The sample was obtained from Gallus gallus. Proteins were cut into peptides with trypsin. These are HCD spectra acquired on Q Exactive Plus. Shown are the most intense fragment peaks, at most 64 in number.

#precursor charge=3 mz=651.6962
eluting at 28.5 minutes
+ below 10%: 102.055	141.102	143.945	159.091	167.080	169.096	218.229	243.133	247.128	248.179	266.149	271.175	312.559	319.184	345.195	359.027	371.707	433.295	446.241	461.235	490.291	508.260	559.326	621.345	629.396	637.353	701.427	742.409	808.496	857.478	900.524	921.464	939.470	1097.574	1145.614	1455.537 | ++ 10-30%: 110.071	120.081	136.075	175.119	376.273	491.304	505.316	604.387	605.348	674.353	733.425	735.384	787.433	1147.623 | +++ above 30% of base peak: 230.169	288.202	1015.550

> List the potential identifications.
1. (+229.16)-M(+15.99)IFSQSPALELDK(+229.16) [0.99]

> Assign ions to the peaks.
- 230.169: tag ion
- 376.273: y1
- 491.304: y2
- 604.387: y3
- 120.081: imm(F)
- 733.425: y4
- 102.055: imm(E)
- 490.291: b2
- 921.464: b6-18
- 900.524: y6-17
- 637.353: b3
- 939.470: b6

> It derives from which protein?
Nuclear receptor-binding protein (NRBP1, A0A8V0XZM9), residues 513 to 525 (shared; other genes: 1).

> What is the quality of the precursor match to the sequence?
Calculation gives m/z 651.6971, hence an error of -1.4 ppm.

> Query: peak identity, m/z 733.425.
The signal at m/z 733.425 corresponds to y4, namely the last 4 residues (ELDK), charge 1+.

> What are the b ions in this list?
b2, b3 and b6.